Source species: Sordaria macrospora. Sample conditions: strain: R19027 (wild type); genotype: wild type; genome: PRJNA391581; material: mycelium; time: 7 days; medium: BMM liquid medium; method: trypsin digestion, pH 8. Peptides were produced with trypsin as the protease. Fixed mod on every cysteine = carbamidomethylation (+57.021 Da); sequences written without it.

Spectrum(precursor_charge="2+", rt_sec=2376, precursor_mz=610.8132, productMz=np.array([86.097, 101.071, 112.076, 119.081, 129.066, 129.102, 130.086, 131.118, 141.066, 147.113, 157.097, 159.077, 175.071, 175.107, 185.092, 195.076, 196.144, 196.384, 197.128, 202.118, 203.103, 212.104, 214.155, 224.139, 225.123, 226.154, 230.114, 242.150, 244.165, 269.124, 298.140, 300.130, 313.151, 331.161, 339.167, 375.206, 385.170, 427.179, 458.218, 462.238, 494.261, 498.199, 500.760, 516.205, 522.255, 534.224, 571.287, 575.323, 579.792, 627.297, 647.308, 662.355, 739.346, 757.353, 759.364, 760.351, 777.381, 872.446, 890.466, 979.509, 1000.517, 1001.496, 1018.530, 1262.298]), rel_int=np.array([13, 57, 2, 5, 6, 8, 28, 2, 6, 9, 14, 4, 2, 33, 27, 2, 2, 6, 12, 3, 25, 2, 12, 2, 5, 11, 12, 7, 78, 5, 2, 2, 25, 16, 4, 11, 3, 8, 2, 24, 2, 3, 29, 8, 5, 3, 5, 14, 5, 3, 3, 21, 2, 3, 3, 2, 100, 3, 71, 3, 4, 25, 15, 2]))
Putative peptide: TTQLN[Deamidated]SISMPK (very high)
Modifications: deamidation on N5
Precursor mass error: +0.0 ppm
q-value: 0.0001
Measured neutral mass: 1219.612 Da
Fragment matches: y7+ (777.38) | y2+ (244.17) | y8+ (890.47) | Q immonium (101.07) | a2+ (175.11) | y9-H2O++ (500.76) | y1-NH3+ (130.09) | b2-H2O+ (185.09) | b3-H2O+ (313.15) | b2+ (203.10) | y9-NH3+ (1001.50) | y4+ (462.24) | y6+ (662.36) | b3+ (331.16) | y9+ (1018.53) | y5+ (575.32) | L/I immonium (86.10) | internal TQ (230.11) | internal QL-CO (214.16) | y3+ (375.21) | y2-H2O+ (226.15) | y1+ (147.11) | y1-H2O+ (129.10) | internal QL (242.15) | y9-H2O+ (1000.52) | internal TQ-CO (202.12) | y7-H2O+ (759.36) | y8-H2O+ (872.45) | y7-NH3+ (760.35) | internal TQ-H2O (212.10)